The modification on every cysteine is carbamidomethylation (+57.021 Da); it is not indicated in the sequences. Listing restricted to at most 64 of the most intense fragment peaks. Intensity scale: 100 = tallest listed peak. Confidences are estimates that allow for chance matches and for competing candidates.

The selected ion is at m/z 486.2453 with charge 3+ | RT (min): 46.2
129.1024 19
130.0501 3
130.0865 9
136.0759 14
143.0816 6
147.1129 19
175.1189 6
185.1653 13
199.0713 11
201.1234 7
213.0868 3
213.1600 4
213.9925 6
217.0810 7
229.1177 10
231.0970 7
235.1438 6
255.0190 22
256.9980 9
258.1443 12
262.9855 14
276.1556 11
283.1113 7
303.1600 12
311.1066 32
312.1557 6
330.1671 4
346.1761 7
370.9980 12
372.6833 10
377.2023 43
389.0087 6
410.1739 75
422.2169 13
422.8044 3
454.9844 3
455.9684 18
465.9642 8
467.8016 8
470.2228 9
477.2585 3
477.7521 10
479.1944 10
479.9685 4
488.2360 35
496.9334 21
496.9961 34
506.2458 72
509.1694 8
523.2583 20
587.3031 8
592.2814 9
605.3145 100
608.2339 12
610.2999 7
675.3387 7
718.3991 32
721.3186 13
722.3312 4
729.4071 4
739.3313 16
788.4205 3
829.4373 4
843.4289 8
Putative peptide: M(ox)YVLSELVETEK
Estimated confidence: very high, 99%
Modified residues: oxidation on M1
Elemental formula: C64H105N13O23S
Calculated mass: 1455.7167 Da
Error: -1.8 ppm
Explained intensity: 69%
Precursor neutral mass: 1455.714 Da
Peaks accounted for:
mz,ion
147.1129,y1
276.1556,y2
377.2023,y3
506.2458,y4
605.3145,y5
303.1600,y5++
718.3991,y6
311.1066,b2
410.1739,b3
523.2583,b4
739.3313,b6
129.1024,y1-H2O
130.0865,y1-NH3
258.1443,y2-H2O
488.2360,y4-H2O
587.3031,y5-H2O
829.4373,y7-H2O
346.1761,b3-CH4SO
592.2814,b5-H2O
675.3387,b6-CH4SO
721.3186,b6-H2O
788.4205,b7-CH4SO
283.1113,a2
185.1653,int. VL-CO
199.0713,int. SE-H2O
201.1234,int. LS
213.0868,int. ET-H2O
213.1600,int. VL
217.0810,int. SE
229.1177,int. VE
231.0970,int. ET
312.1557,int. LSE-H2O
330.1671,int. LSE
136.0759,immonium Y

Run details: Sample from Homo sapiens. Frag. method: HCD.